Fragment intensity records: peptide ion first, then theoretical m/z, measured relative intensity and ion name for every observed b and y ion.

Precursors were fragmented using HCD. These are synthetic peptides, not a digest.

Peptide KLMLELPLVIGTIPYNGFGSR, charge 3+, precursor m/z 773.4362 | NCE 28
#1 mz: 175.119 ab: 4 assignment: y1
#2 mz: 413.249 ab: 4 assignment: b7^2
#3 mz: 449.214 ab: 18 assignment: y8^2
#4 mz: 469.791 ab: 2 assignment: b8^2
#5 mz: 486.311 ab: 1 assignment: b4
#6 mz: 505.756 ab: 1 assignment: y9^2
#7 mz: 519.325 ab: 9 assignment: b9^2
#8 mz: 523.262 ab: 5 assignment: y5
#9 mz: 575.867 ab: 6 assignment: b10^2
#10 mz: 604.378 ab: 5 assignment: b11^2
#11 mz: 615.353 ab: 4 assignment: b5
#12 mz: 637.305 ab: 5 assignment: y6
#13 mz: 654.902 ab: 4 assignment: b12^2
#14 mz: 728.438 ab: 10 assignment: b6
#15 mz: 800.369 ab: 4 assignment: y7
#16 mz: 897.421 ab: 100 assignment: y8
#17 mz: 938.574 ab: 18 assignment: b8
#18 mz: 973.541 ab: 13 assignment: y18^2
#19 mz: 1010.505 ab: 3 assignment: y9
#20 mz: 1037.643 ab: 36 assignment: b9
#21 mz: 1111.553 ab: 3 assignment: y10
#22 mz: 1168.575 ab: 6 assignment: y11
#23 mz: 1207.748 ab: 2 assignment: b11
#24 mz: 1281.659 ab: 1 assignment: y12
#25 mz: 1308.796 ab: 4 assignment: b12
#26 mz: 1421.880 ab: 2 assignment: b13

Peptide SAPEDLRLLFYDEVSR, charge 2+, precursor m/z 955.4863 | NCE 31
#1 mz: 175.119 ab: 11 assignment: y1
#2 mz: 262.151 ab: 1 assignment: y2
#3 mz: 361.219 ab: 10 assignment: y3
#4 mz: 490.262 ab: 39 assignment: y4
#5 mz: 605.289 ab: 3 assignment: y5
#6 mz: 649.349 ab: 3 assignment: y10^2
#7 mz: 705.891 ab: 100 assignment: y11^2
#8 mz: 763.404 ab: 12 assignment: y12^2
#9 mz: 768.352 ab: 4 assignment: y6
#10 mz: 769.384 ab: 5 assignment: b7
#11 mz: 868.430 ab: 11 assignment: b15^2
#12 mz: 876.452 ab: 9 assignment: y14^2
#13 mz: 882.468 ab: 1 assignment: b8
#14 mz: 915.421 ab: 7 assignment: y7
#15 mz: 995.552 ab: 4 assignment: b9
#16 mz: 1028.505 ab: 6 assignment: y8
#17 mz: 1141.589 ab: 7 assignment: y9
#18 mz: 1305.684 ab: 3 assignment: b11
#19 mz: 1420.711 ab: 19 assignment: b12
#20 mz: 1549.753 ab: 4 assignment: b13
#21 mz: 1735.854 ab: 2 assignment: b15

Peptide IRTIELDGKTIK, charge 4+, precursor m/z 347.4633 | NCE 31
#1 mz: 147.113 ab: 72 assignment: y1
#2 mz: 186.124 ab: 28 assignment: b3^2
#3 mz: 260.197 ab: 15 assignment: y2
#4 mz: 270.192 ab: 49 assignment: b2
#5 mz: 273.684 ab: 45 assignment: y5^2
#6 mz: 331.198 ab: 31 assignment: y6^2
#7 mz: 361.245 ab: 38 assignment: y3
#8 mz: 371.240 ab: 100 assignment: b3
#9 mz: 387.740 ab: 18 assignment: y7^2
#10 mz: 425.254 ab: 8 assignment: y11^3
#11 mz: 452.261 ab: 4 assignment: y8^2
#12 mz: 484.324 ab: 42 assignment: b4
#13 mz: 489.340 ab: 6 assignment: y4
#14 mz: 546.361 ab: 48 assignment: y5
#15 mz: 613.367 ab: 32 assignment: b5
#16 mz: 661.388 ab: 77 assignment: y6
#17 mz: 774.472 ab: 9 assignment: y7
#18 mz: 903.515 ab: 3 assignment: y8

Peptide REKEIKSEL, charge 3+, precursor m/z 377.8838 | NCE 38
#1 mz: 132.102 ab: 63 assignment: y1
#2 mz: 272.148 ab: 28 assignment: b4^2
#3 mz: 286.151 ab: 76 assignment: b2
#4 mz: 328.690 ab: 6 assignment: b5^2
#5 mz: 392.737 ab: 9 assignment: b6^2
#6 mz: 414.246 ab: 68 assignment: b3
#7 mz: 476.271 ab: 21 assignment: y4
#8 mz: 500.775 ab: 7 assignment: b8^2
#9 mz: 543.289 ab: 100 assignment: b4
#10 mz: 656.373 ab: 29 assignment: b5
#11 mz: 784.468 ab: 14 assignment: b6

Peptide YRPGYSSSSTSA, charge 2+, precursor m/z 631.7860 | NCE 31
#1 mz: 177.087 ab: 100 assignment: y2
#2 mz: 278.135 ab: 18 assignment: y3
#3 mz: 320.172 ab: 64 assignment: b2
#4 mz: 365.167 ab: 6 assignment: y4
#5 mz: 406.190 ab: 9 assignment: b7^2
#6 mz: 449.706 ab: 8 assignment: b8^2
#7 mz: 543.746 ab: 13 assignment: b10^2
#8 mz: 587.262 ab: 9 assignment: b11^2
#9 mz: 637.309 ab: 23 assignment: b5
#10 mz: 724.341 ab: 21 assignment: b6
#11 mz: 811.373 ab: 28 assignment: b7
#12 mz: 898.405 ab: 44 assignment: b8
#13 mz: 943.400 ab: 26 assignment: y10
#14 mz: 985.437 ab: 49 assignment: b9
#15 mz: 1086.485 ab: 48 assignment: b10

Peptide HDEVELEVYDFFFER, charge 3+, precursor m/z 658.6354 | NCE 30
#1 mz: 175.119 ab: 17 assignment: y1
#2 mz: 253.093 ab: 11 assignment: b2
#3 mz: 304.162 ab: 4 assignment: y2
#4 mz: 373.187 ab: 3 assignment: y5^2
#5 mz: 426.690 ab: 5 assignment: b7^2
#6 mz: 451.230 ab: 26 assignment: y3
#7 mz: 481.204 ab: 18 assignment: b4
#8 mz: 598.298 ab: 44 assignment: y4
#9 mz: 610.247 ab: 53 assignment: b5
#10 mz: 723.331 ab: 50 assignment: b6
#11 mz: 745.367 ab: 55 assignment: y5
#12 mz: 852.373 ab: 100 assignment: b7
#13 mz: 860.394 ab: 67 assignment: y6
#14 mz: 861.406 ab: 38 assignment: y13^2
#15 mz: 951.442 ab: 36 assignment: b8
#16 mz: 1023.457 ab: 82 assignment: y7
#17 mz: 1122.526 ab: 19 assignment: y8
#18 mz: 1229.532 ab: 13 assignment: b10

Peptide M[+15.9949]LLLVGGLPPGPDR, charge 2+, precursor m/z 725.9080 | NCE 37
#1 mz: 175.119 ab: 22 assignment: y1
#2 mz: 261.127 ab: 71 assignment: b2
#3 mz: 374.211 ab: 100 assignment: b3
#4 mz: 387.199 ab: 3 assignment: y3
#5 mz: 444.220 ab: 6 assignment: y4
#6 mz: 487.295 ab: 9 assignment: b4
#7 mz: 541.273 ab: 9 assignment: y5
#8 mz: 638.326 ab: 59 assignment: y6
#9 mz: 700.406 ab: 1 assignment: b7
#10 mz: 751.410 ab: 4 assignment: y7
#11 mz: 808.431 ab: 16 assignment: y8
#12 mz: 865.453 ab: 91 assignment: y9
#13 mz: 964.521 ab: 57 assignment: y10
#14 mz: 1077.605 ab: 43 assignment: y11
#15 mz: 1190.689 ab: 16 assignment: y12
#16 mz: 1303.773 ab: 1 assignment: y13

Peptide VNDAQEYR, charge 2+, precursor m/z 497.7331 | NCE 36
#1 mz: 175.119 ab: 40 assignment: y1
#2 mz: 214.119 ab: 23 assignment: b2
#3 mz: 298.145 ab: 1 assignment: y4^2
#4 mz: 329.146 ab: 23 assignment: b3
#5 mz: 338.182 ab: 75 assignment: y2
#6 mz: 400.183 ab: 2 assignment: b4
#7 mz: 467.225 ab: 32 assignment: y3
#8 mz: 595.283 ab: 54 assignment: y4
#9 mz: 666.321 ab: 99 assignment: y5
#10 mz: 781.348 ab: 100 assignment: y6
#11 mz: 895.390 ab: 82 assignment: y7

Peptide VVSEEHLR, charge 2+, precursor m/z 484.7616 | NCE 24
#1 mz: 175.119 ab: 3 assignment: y1
#2 mz: 199.144 ab: 27 assignment: b2
#3 mz: 286.176 ab: 2 assignment: b3
#4 mz: 288.203 ab: 2 assignment: y2
#5 mz: 385.693 ab: 32 assignment: y6^2
#6 mz: 425.262 ab: 4 assignment: y3
#7 mz: 435.227 ab: 20 assignment: y7^2
#8 mz: 554.305 ab: 6 assignment: y4
#9 mz: 683.347 ab: 6 assignment: y5
#10 mz: 770.379 ab: 100 assignment: y6
#11 mz: 794.404 ab: 1 assignment: b7
#12 mz: 869.448 ab: 8 assignment: y7

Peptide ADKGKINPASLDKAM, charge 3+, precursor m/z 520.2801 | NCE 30
#1 mz: 150.058 ab: 31 assignment: y1
#2 mz: 187.071 ab: 13 assignment: b2
#3 mz: 221.095 ab: 31 assignment: y2
#4 mz: 315.166 ab: 8 assignment: b3
#5 mz: 349.190 ab: 15 assignment: y3
#6 mz: 364.208 ab: 10 assignment: b7^2
#7 mz: 372.188 ab: 5 assignment: b4
#8 mz: 412.735 ab: 21 assignment: b8^2
#9 mz: 416.715 ab: 51 assignment: y8^2
#10 mz: 448.253 ab: 51 assignment: b9^2
#11 mz: 464.217 ab: 21 assignment: y4
#12 mz: 491.769 ab: 15 assignment: b10^2
#13 mz: 500.283 ab: 8 assignment: b5
#14 mz: 548.311 ab: 15 assignment: b11^2
#15 mz: 577.301 ab: 18 assignment: y5
#16 mz: 594.326 ab: 5 assignment: y11^2
#17 mz: 605.825 ab: 28 assignment: b12^2
#18 mz: 613.367 ab: 21 assignment: b6
#19 mz: 622.837 ab: 31 assignment: y12^2
#20 mz: 664.333 ab: 100 assignment: y6
#21 mz: 669.872 ab: 13 assignment: b13^2
#22 mz: 686.884 ab: 21 assignment: y13^2
#23 mz: 705.391 ab: 13 assignment: b14^2
#24 mz: 727.410 ab: 31 assignment: b7
#25 mz: 735.371 ab: 15 assignment: y7
#26 mz: 744.398 ab: 3 assignment: y14^2
#27 mz: 832.423 ab: 26 assignment: y8
#28 mz: 895.500 ab: 5 assignment: b9
#29 mz: 982.532 ab: 3 assignment: b10
#30 mz: 1210.643 ab: 5 assignment: b12

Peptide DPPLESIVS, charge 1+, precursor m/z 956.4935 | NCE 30
#1 mz: 213.087 ab: 44 assignment: b2
#2 mz: 310.140 ab: 77 assignment: b3
#3 mz: 423.224 ab: 62 assignment: b4
#4 mz: 552.266 ab: 82 assignment: b5
#5 mz: 639.298 ab: 76 assignment: b6
#6 mz: 752.383 ab: 76 assignment: b7
#7 mz: 851.451 ab: 100 assignment: b8

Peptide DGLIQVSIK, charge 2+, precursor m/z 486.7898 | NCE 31
#1 mz: 147.113 ab: 26 assignment: y1
#2 mz: 173.056 ab: 15 assignment: b2
#3 mz: 260.197 ab: 11 assignment: y2
#4 mz: 286.140 ab: 43 assignment: b3
#5 mz: 344.224 ab: 7 assignment: y6^2
#6 mz: 347.229 ab: 37 assignment: y3
#7 mz: 399.224 ab: 4 assignment: b4
#8 mz: 446.297 ab: 38 assignment: y4
#9 mz: 527.282 ab: 2 assignment: b5
#10 mz: 574.356 ab: 82 assignment: y5
#11 mz: 687.440 ab: 100 assignment: y6
#12 mz: 800.524 ab: 11 assignment: y7
#13 mz: 857.545 ab: 12 assignment: y8

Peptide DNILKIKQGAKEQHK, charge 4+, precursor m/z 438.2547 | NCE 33
#1 mz: 147.113 ab: 93 assignment: y1
#2 mz: 230.077 ab: 100 assignment: b2
#3 mz: 271.140 ab: 3 assignment: y4^2
#4 mz: 284.172 ab: 17 assignment: y2
#5 mz: 335.188 ab: 6 assignment: y5^2
#6 mz: 343.161 ab: 12 assignment: b3
#7 mz: 351.865 ab: 5 assignment: y9^3
#8 mz: 370.706 ab: 4 assignment: y6^2
#9 mz: 389.560 ab: 12 assignment: y10^3
#10 mz: 399.217 ab: 26 assignment: y7^2
#11 mz: 412.230 ab: 15 assignment: y3
#12 mz: 432.258 ab: 28 assignment: y11^3
#13 mz: 463.246 ab: 23 assignment: y8^2
#14 mz: 469.953 ab: 68 assignment: y12^3
#15 mz: 507.647 ab: 32 assignment: y13^3
#16 mz: 527.294 ab: 43 assignment: y9^2
#17 mz: 535.302 ab: 11 assignment: b14^3
#18 mz: 541.273 ab: 26 assignment: y4
#19 mz: 545.662 ab: 5 assignment: y14^3
#20 mz: 583.836 ab: 81 assignment: y10^2
#21 mz: 584.340 ab: 59 assignment: b5
#22 mz: 647.883 ab: 62 assignment: y11^2
#23 mz: 669.368 ab: 16 assignment: y5
#24 mz: 697.424 ab: 7 assignment: b6
#25 mz: 704.425 ab: 33 assignment: y12^2
#26 mz: 797.426 ab: 19 assignment: y7
#27 mz: 925.485 ab: 14 assignment: y8
#28 mz: 1053.580 ab: 5 assignment: y9